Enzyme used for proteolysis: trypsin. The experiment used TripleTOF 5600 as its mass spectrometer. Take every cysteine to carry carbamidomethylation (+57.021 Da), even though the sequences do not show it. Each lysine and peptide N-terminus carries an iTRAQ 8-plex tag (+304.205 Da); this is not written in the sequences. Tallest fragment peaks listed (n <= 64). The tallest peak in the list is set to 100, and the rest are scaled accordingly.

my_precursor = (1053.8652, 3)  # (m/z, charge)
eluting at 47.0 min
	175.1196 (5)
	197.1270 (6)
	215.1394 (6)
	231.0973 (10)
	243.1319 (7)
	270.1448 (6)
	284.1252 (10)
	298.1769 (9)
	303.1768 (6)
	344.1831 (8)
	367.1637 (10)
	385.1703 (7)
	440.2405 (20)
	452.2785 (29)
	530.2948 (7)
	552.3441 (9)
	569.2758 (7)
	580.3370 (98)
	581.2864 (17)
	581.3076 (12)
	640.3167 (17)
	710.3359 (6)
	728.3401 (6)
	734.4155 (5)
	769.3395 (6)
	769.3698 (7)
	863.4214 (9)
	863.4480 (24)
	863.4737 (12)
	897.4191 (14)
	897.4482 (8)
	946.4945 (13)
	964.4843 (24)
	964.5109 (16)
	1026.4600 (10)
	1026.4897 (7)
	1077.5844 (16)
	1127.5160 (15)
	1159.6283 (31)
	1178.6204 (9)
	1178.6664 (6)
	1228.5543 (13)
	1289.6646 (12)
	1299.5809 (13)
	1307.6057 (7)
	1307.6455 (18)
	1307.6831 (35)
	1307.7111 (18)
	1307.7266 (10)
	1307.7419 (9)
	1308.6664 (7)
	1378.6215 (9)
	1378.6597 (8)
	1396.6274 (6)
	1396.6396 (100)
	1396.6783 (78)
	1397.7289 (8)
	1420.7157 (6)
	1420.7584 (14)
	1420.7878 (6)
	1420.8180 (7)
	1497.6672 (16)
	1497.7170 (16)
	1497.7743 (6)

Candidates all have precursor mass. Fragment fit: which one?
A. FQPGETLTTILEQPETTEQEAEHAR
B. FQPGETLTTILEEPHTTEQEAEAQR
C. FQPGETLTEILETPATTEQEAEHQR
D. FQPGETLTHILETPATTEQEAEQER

Option C.

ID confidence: secure, 99%
Fragment ions: 1396.6396 [y(12)]; 580.3370 [b(2)]; 1307.6831 [b(9)]; 452.2785 [b(1)]; 863.4480 [b(5)]; 440.2405 [y(3)]; 640.3167 [y(5)]; 1077.5844 [b(7)]; 1497.7170 [y(13)]; 964.5109 [b(6)]; 1127.5160 [y(9)]; 1420.7584 [b(10)]; 897.4191 [y(7)]; 946.4945 [b(6)-H2O]; 1228.5543 [y(10)]; 1299.5809 [y(11)]; 1289.6646 [b(9)-H2O]; 284.1252 [internal PGE]; 231.0973 [internal ET]; 1026.4600 [y(8)]; 552.3441 [a(2)]; 1178.6204 [b(8)]; 1378.6215 [y(12)-H2O]; 344.1831 [internal ETL]; 385.1703 [internal PGET]; 769.3698 [y(6)]; 243.1319 [internal EI]; 569.2758 [y(4)]; 197.1270 [internal TL-H2O]; 303.1768 [y(2)]; 1420.7157 [b(23)-NH3 2+]; 215.1394 [internal TL]; 270.1448 [internal TPA]; 734.4155 [b(4)]; 175.1196 [y(1)]